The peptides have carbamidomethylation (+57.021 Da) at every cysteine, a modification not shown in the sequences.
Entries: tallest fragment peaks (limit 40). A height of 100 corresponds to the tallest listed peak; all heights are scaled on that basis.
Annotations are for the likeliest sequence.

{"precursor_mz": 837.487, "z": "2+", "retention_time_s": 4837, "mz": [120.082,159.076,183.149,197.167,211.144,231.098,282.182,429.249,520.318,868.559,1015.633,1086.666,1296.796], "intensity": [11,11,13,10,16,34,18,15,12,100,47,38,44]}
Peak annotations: y8 868.559 | y9 +F 1015.633 | y10 +A 1086.666 | y12 +PL 1296.796 | b2 +TE 231.098 | y4-NH3 429.249 | int TG 159.076 | int PL-CO 183.149 | int PL 211.144 | int PLA 282.182 | immonium F 120.082
Suggested sequence: TEFPLAFPVILTGIR (highly likely)
Modified residues: none; Elemental formula: C81H128N18O20; Calculated mass: 1672.9552 Da; Share of listed intensity explained: 94%; Backbone bonds with an ion: 5 of 14; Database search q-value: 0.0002; Species: Brucella abortus

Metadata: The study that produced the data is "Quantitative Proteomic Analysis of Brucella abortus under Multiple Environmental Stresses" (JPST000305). Origin (species): Brucella abortus. Experimental condition: strain: 104-M; material: cells. Cleavage enzyme: trypsin. Analysis was carried out on Q Exactive.